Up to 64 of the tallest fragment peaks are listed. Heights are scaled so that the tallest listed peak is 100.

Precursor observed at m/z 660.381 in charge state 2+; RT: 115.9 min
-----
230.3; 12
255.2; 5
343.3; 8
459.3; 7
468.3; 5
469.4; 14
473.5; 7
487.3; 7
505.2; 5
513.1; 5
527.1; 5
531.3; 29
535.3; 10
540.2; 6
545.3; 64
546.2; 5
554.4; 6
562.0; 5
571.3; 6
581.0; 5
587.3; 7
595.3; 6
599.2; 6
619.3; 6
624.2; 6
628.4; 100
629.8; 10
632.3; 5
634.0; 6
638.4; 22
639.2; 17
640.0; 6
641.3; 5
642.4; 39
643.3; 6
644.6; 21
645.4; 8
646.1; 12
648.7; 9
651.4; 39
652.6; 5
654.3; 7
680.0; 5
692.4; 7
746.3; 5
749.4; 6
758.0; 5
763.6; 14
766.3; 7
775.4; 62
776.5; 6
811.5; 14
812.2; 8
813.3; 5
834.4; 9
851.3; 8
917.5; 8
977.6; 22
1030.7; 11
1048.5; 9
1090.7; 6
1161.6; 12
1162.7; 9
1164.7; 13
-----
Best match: [TMT6plex]-LSDFAATLPR
Reliability: very high
Mods: a TMT 6/10/11-plex tag on the N-terminus | Chemical formula: C57[13C]4H99N14[15N]O17 | Explained intensity: 48% | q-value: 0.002 | Neutral mass: 1318.747 Da | Order not fixed by the main ion series: S2-D3, T7-L8, P9-R10
Ions assigned: 628.4 y6 | 545.3 b3 | 775.4 y7 | 651.4 prec-H2O++ | 977.6 y9 | 763.6 b5 | 469.4 y4-NH3 | 1030.7 b8-H2O | 834.4 b6 | 1048.5 b8 | 343.3 b1 | 917.5 b7-H2O | 692.4 b4 | 776.5 y7 iso1 | 540.2 y5-NH3 | 468.3 y4-H2O | 546.2 b3 iso1 | 255.2 y2-NH3

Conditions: Proteins were cut into peptides with trypsin. Run on Orbitrap Fusion Lumos, fragmented with CID. Low-resolution MS/MS; allow 0.5 m/z on fragment masses.